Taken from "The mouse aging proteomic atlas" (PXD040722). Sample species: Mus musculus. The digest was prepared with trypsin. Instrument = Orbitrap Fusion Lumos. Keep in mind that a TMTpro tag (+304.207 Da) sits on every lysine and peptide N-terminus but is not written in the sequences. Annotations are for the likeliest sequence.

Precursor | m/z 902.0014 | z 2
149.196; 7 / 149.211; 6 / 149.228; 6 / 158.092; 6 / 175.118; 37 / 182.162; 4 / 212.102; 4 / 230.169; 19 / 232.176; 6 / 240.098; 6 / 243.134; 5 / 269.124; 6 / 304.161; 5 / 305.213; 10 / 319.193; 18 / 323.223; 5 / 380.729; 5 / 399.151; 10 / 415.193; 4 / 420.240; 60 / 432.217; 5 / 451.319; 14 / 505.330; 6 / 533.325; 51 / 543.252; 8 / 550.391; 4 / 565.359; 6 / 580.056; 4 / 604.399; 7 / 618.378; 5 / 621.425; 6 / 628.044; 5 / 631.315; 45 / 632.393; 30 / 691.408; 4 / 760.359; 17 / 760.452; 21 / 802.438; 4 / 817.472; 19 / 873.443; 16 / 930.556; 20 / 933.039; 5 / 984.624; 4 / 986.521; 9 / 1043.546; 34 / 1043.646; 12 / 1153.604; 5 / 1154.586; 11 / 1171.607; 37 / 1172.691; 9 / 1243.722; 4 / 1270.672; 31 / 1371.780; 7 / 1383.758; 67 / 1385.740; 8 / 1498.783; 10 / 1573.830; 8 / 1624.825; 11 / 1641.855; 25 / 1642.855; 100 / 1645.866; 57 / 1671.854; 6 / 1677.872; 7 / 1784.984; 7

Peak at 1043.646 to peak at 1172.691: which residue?
The gap amounts to 129.045; the matching residue is glutamate (E) at residue mass 129.043.

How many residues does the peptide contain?
13 residues long.

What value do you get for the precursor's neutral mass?
With 1.00728 as the proton mass, (m/z − 1.00728) × 2 = 1801.988 Da.

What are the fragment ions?
175.118 is y1, 304.161 is y2, 432.217 is y3, 631.315 is y5, 760.359 is y6, 873.443 is y7, 986.521 is y8, 1043.546 is y9, 1171.607 is y10, 1270.672 is y11, 1383.758 is y12, 420.240 is b1, 533.325 is b2, 632.393 is b3, 760.452 is b4, 817.472 is b5, 930.556 is b6, 1043.646 is b7, 1172.691 is b8, 1243.722 is b9, 1371.780 is b10, 158.092 is y1-NH3, 415.193 is y3-NH3, 543.252 is y4-NH3, 1153.604 is y10-H2O, 1154.586 is y10-NH3, 505.330 is a2, 604.399 is a3, 243.134 is LE internal, 305.213 is whole tag

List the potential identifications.
- DLVQGLLEAQQER - high, 99%

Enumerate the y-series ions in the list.
y1, y2, y3, y5, y6, y7, y8, y9, y10, y11 and y12.

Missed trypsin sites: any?
Missed sites: 0.